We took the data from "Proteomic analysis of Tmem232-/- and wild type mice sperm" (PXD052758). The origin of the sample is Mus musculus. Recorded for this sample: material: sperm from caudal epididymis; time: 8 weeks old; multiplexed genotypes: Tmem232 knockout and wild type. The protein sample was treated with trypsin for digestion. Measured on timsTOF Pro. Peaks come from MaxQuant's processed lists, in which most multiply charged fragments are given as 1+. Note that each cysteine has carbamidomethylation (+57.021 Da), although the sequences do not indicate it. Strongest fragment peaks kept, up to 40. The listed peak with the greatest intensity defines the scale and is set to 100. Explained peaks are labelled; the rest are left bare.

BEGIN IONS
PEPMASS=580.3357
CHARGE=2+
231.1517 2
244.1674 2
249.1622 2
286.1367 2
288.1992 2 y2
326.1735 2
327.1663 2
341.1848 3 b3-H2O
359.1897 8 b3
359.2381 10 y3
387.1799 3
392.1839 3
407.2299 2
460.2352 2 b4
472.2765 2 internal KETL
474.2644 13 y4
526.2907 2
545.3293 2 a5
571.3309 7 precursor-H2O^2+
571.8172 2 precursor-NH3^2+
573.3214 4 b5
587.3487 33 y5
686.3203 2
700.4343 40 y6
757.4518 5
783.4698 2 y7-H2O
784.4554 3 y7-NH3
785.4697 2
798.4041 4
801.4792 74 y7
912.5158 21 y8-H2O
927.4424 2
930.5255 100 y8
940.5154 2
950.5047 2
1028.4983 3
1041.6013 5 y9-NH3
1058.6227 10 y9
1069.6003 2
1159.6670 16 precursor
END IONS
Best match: TKETLLDAIR (prob. 0.99)
Chemical formula: C50H90N14O17; Theoretical neutral mass: 1158.6608 Da; Error: -3.4 ppm; Intensity explained: 89%; Backbone bonds with an ion: 8 of 9; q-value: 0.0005; Residues the ladder does not order: I9-R10